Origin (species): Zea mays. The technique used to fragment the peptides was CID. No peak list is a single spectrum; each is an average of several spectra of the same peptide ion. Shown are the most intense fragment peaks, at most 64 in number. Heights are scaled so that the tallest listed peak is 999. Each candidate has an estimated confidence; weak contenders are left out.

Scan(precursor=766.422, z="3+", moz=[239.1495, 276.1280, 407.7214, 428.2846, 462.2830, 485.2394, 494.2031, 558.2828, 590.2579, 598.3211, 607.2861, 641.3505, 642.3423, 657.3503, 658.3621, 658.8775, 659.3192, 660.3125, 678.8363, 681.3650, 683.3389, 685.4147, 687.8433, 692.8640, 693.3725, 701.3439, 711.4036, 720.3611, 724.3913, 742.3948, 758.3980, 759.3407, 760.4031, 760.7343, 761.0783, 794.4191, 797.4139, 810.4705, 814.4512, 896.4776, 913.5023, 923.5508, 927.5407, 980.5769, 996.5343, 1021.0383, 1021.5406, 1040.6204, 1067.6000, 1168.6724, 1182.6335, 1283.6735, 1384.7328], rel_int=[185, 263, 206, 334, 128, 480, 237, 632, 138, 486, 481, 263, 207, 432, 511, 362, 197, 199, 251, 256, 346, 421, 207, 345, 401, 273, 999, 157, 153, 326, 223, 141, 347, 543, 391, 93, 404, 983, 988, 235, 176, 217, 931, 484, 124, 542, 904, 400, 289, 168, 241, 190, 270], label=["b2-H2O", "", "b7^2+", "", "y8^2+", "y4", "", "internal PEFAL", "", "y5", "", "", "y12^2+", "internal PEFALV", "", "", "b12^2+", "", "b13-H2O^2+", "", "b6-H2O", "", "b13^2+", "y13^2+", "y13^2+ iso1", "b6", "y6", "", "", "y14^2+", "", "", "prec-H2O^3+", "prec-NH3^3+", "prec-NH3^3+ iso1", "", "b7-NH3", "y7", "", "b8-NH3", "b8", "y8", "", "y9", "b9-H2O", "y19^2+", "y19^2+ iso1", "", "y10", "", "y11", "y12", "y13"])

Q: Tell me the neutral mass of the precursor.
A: A neutral mass of 2296.244 Da follows from (m/z − 1.00728) × 3.

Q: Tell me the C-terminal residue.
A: K (lysine).

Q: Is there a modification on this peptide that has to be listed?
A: None to report.

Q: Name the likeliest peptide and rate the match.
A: QKPEFALVTTDSGIVLLHNSK
Probability: 0.99
Next best: -

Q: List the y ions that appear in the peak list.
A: y4, y5, y6, y7, y8, y9, y10, y11, y12, y13, y14 and y19.

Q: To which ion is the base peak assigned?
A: The peak at m/z 711.4036 is assigned to y6, which represents the last 6 residues (LLHNSK), charge 1+.